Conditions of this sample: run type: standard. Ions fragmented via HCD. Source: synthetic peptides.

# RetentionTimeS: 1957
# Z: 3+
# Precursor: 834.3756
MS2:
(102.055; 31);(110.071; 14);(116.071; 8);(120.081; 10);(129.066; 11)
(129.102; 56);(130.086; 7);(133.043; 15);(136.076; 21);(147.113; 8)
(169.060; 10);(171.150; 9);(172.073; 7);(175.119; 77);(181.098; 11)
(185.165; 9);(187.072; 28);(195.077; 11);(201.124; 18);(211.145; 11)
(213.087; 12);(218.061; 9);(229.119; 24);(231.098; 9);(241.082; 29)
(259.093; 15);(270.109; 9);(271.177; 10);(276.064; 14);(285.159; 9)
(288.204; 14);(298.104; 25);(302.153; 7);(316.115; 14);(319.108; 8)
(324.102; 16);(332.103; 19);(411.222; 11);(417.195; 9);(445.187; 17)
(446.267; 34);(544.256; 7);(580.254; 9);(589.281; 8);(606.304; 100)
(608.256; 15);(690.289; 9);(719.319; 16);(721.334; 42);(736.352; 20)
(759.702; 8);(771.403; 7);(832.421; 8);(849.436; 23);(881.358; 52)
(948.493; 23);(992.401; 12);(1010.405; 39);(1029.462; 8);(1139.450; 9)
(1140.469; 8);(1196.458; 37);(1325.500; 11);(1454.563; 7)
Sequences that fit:
1. LKYC(cam)GNLVVEEGEEC(cam)DC(cam)GTIR, 98%
Modified residues: carbamidomethylation on C4, carbamidomethylation on C15 and carbamidomethylation on C17
Chemical formula: C102H165N29O38S3
Mass error: +0.7 ppm
Explained intensity: 74%
Interpreted peaks: 606.304 is y5 | 175.119 is y1 | 881.358 is y7 | 721.334 is y6 | 1010.405 is y8 | 1196.458 is y10 | 446.267 is y4 | 102.055 is imm E | 241.082 is int(EE-H2O) | 187.072 is int(EG) | 298.104 is int(EEG-H2O) | 229.119 is int(VE) | 948.493 is b8 | 849.436 is b7 | 136.076 is imm Y | 736.352 is b6 | 332.103 is int(C(cam)GN) | 201.124 is int(VE-CO) | 445.187 is int(C(cam)GNL) | 324.102 is int(YC(cam)) | 719.319 is b6-NH3 | 133.043 is imm C(cam) | 259.093 is int(EE) | 288.204 is y2 | 316.115 is int(EEG) | 276.064 is int(C(cam)D) | 992.401 is y8-H2O | 1325.500 is y11 | 271.177 is y2-NH3 | 169.060 is int(EG-H2O) | 1139.450 is y9 | 218.061 is int(C(cam)G) | 231.098 is int(EE-CO) | 589.281 is y5-NH3 | 319.108 is int(C(cam)GT) | 1454.563 is y12 | 172.073 is int(GN)